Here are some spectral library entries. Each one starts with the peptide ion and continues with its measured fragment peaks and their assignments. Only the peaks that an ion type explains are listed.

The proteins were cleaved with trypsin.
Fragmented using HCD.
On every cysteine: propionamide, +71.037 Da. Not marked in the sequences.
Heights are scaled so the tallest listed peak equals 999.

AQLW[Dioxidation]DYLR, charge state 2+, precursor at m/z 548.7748
84.045 124 immonium Q-NH3
86.097 999 immonium L/I
101.071 67 immonium Q
136.075 183 immonium Y
158.093 35 y1-NH3
159.092 56 immonium W
175.119 451 y1
183.076 192 b2-NH3
200.103 295 b2
288.201 47 y2
451.267 127 y3
504.248 36 y7-H2O^2
531.251 103 b4
566.291 88 y4
767.334 58 y5-NH3
784.362 115 y5
897.443 205 y6
Certainty: 0.90